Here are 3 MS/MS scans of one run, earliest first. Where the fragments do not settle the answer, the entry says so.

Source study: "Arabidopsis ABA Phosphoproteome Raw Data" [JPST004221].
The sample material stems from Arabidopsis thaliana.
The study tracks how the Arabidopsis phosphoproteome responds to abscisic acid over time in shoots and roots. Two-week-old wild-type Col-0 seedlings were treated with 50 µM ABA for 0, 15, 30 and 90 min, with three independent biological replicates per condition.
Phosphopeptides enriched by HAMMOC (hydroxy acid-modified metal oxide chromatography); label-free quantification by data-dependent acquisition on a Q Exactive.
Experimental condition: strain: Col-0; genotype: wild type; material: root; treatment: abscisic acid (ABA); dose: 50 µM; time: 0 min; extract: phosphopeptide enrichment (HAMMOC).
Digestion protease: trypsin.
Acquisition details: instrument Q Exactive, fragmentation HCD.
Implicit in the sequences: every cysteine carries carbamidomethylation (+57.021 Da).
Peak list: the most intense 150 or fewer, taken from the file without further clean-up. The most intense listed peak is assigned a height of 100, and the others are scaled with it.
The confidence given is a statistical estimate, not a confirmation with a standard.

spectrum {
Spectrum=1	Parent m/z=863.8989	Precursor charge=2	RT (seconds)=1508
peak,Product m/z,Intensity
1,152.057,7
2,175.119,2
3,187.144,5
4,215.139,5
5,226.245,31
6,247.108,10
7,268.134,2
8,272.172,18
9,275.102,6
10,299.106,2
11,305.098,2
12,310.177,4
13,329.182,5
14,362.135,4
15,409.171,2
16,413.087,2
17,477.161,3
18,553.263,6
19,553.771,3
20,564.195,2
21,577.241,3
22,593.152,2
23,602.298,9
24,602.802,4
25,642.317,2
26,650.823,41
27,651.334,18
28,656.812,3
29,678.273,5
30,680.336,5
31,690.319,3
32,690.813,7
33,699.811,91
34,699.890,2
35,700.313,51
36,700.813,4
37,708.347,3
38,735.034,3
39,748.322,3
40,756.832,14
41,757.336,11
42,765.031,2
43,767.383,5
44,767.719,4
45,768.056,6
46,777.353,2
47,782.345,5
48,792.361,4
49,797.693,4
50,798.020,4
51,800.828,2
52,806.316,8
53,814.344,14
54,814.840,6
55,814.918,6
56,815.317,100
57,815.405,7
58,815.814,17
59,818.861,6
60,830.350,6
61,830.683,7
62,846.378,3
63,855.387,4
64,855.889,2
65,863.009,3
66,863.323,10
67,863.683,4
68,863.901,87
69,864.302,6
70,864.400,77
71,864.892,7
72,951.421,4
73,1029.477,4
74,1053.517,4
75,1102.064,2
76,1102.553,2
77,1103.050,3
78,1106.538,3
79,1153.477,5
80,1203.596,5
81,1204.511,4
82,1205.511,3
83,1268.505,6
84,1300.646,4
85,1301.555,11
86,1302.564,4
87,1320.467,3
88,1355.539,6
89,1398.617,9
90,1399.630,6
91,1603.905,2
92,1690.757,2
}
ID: TLNPPPSQQTSHS(+79.97)PR (prob. 65%); else TLNPPPSQQTS(+79.97)HSPR (prob. 15%); else TLNPPPSQQT(+79.97)SHSPR (prob. 5%)
The doubt is over which residue is modified.
Peak annotations (first sequence): 175.12 y1, 272.17 y2, 1204.51 y10, 1301.56 y11, 1398.62 y12, 699.81 y12++, 756.83 y13++, 215.14 b2, 329.18 b3, 1106.54 y10-H3PO4, 553.77 y10-H3PO4++, 1203.60 y11-H3PO4, 602.30 y11-H3PO4++, 1300.65 y12-H3PO4, 650.82 y12-H3PO4++, 690.81 y12-H2O++, 748.32 y13-NH3++, 187.14 a2, 814.92 precursor-H3PO4++, 855.39 precursor-NH3++, 863.90 precursor++, 602.80 y11-H3PO4++ isotope, 700.31 y12++ isotope, 700.81 y12++ 2nd isotope, 757.34 y13++ isotope, 855.89 precursor-NH3++ isotope, 864.40 precursor++ isotope, 1205.51 y10 isotope, 1302.56 y11 isotope, 1399.63 y12 isotope

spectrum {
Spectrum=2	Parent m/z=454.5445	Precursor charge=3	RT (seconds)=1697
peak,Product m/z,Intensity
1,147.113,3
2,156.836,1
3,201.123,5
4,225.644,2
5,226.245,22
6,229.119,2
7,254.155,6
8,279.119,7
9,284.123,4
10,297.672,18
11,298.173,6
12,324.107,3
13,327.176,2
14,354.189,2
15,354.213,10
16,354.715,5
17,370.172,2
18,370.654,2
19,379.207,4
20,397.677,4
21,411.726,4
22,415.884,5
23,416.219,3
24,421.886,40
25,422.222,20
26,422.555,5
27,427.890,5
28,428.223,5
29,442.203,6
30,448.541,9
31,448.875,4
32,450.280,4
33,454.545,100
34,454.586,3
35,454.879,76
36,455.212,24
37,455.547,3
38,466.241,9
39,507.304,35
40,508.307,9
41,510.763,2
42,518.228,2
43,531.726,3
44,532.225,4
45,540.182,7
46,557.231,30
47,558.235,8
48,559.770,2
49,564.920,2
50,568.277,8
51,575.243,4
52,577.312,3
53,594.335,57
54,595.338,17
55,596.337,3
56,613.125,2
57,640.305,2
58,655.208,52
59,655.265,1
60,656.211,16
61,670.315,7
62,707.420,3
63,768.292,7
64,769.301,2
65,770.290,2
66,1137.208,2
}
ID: RS(+79.97)TDDLSGFRK (prob. 85%); else RST(+79.97)DDLSGFRK (prob. 10%)
The doubt is over which residue is modified.
Mass error: -1.4 ppm | Cleavages seen: 7 of 10
Peak annotations (first sequence): 147.11 y1, 450.28 y3, 225.64 y3++, 507.30 y4, 254.16 y4++, 594.34 y5, 297.67 y5++, 707.42 y6, 354.21 y6++, 411.73 y7++, 324.11 b2, 540.18 b4, 655.21 b5, 768.29 b6, 577.31 y5-NH3, 510.76 y9-H2O++, 327.18 b3-H3PO4, 442.20 b4-H3PO4, 557.23 b5-H3PO4, 279.12 b5-H3PO4++, 670.32 b6-H3PO4, 421.89 precursor-H3PO4+++, 448.54 precursor-H2O+++, 454.55 precursor+++, 201.12 int(LS), 229.12 int(DL), 298.17 y5++ isotope, 354.72 y6++ isotope, 422.22 precursor-H3PO4+++ isotope, 422.56 precursor-H3PO4+++ 2nd isotope, 448.88 precursor-H2O+++ isotope, 454.88 precursor+++ isotope, 455.21 precursor+++ 2nd isotope, 455.55 precursor+++ 3rd isotope, 508.31 y4 isotope, 558.24 b5-H3PO4 isotope, 595.34 y5 isotope, 596.34 y5 2nd isotope, 656.21 b5 isotope, 769.30 b6 isotope

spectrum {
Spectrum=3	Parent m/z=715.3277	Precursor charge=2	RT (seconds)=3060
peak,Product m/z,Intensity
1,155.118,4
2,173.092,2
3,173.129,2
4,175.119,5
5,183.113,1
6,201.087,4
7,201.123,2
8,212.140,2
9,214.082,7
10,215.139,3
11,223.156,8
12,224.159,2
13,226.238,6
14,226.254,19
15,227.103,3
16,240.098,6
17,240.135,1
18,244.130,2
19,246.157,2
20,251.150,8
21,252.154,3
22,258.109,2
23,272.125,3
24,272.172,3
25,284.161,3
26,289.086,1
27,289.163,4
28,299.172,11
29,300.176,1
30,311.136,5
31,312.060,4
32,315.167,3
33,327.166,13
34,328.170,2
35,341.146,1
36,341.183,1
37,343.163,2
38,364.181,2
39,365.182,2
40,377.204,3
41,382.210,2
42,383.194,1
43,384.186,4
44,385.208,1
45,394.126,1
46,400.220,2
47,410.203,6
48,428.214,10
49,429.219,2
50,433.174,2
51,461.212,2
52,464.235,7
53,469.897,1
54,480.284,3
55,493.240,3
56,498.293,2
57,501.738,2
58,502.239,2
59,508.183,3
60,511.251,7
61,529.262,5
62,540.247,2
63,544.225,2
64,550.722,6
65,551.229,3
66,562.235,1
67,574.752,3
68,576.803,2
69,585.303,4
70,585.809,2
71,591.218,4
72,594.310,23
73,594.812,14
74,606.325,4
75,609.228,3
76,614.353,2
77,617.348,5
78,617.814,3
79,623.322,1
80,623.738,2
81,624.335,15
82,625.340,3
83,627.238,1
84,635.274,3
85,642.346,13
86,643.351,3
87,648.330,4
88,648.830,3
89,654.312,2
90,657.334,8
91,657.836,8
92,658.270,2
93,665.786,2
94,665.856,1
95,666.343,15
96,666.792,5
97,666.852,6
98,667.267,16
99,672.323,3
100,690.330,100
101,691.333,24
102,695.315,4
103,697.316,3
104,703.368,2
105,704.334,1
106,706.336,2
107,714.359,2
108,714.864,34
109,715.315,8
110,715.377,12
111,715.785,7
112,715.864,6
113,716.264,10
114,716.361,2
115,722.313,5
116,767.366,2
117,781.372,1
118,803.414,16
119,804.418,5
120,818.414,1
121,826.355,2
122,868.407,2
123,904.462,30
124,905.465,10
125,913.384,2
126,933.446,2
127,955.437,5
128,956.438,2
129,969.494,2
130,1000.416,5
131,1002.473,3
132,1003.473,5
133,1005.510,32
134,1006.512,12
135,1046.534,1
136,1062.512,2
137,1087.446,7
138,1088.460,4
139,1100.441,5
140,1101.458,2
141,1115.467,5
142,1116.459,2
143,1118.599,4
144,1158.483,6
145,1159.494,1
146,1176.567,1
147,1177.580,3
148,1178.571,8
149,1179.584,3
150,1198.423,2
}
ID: SGS(+79.97)LTTIPESTEK (prob. 85%); else S(+79.97)GSLTTIPESTEK (prob. 10%)
The doubt is over which residue is modified.
Mass error: +1.6 ppm | Cleavages seen: 7 of 12
Peak annotations (first sequence): 377.20 y3, 464.24 y4, 690.33 y6, 803.41 y7, 904.46 y8, 1005.51 y9, 1118.60 y10, 312.06 b3, 627.24 b6, 672.32 y6-H2O, 594.31 y11-H3PO4++, 214.08 b3-H3PO4, 327.17 b4-H3PO4, 428.21 b5-H3PO4, 508.18 b5-H2O, 529.26 b6-H3PO4, 609.23 b6-H2O, 642.35 b7-H3PO4, 722.31 b7-H2O, 666.34 precursor-H3PO4++, 215.14 int(LT), 227.10 int(PE), 544.23 int(PESTE), 328.17 b4-H3PO4 isotope, 429.22 b5-H3PO4 isotope, 594.81 y11-H3PO4++ isotope, 643.35 b7-H3PO4 isotope, 691.33 y6 isotope, 804.42 y7 isotope, 905.47 y8 isotope, 1006.51 y9 isotope